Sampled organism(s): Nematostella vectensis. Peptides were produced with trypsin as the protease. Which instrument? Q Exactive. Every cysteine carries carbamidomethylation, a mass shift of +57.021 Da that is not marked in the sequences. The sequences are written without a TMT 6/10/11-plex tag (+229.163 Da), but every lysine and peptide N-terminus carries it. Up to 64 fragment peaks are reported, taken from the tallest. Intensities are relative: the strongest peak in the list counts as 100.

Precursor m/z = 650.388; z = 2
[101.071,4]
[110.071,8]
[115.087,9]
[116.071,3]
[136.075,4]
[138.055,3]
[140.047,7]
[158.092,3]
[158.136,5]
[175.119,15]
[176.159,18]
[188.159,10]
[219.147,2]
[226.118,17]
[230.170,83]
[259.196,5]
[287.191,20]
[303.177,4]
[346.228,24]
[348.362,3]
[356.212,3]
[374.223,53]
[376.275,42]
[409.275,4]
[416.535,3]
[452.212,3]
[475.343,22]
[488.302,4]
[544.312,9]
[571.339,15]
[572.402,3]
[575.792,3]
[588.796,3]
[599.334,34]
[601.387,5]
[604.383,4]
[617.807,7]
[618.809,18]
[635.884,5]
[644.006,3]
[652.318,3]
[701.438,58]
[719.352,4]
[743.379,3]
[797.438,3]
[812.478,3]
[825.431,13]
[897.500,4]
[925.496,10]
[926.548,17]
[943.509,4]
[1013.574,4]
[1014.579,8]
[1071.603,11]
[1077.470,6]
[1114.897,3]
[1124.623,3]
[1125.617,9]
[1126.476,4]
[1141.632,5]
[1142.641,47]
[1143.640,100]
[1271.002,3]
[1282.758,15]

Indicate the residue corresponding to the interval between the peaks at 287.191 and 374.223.
A residue mass of 87.032, that of serine (S), matches the observed gap of 87.032.

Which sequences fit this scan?
GSPQPEVK [high]

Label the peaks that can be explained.
y1 +K (376.275), y2 +V (475.343), y3 +E (604.383), y4 +P (701.438), y6 +PQ (926.548), y7 +S (1013.574), b1 +G (287.191), b2 +S (374.223), b4 +PQ (599.334), b6 +PE (825.431), b2-H2O (356.212), a1 (259.196), a2 (346.228), a4 (571.339), a6 (797.438), int. PQPE (452.212), imm Q (101.071), whole tag (230.170)

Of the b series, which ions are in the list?
b1, b2, b4 and b6.

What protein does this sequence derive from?
Uncharacterized protein (NEMVEDRAFT_v1g202086, A7RTW2), residues 164 to 171.

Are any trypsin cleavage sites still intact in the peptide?
None.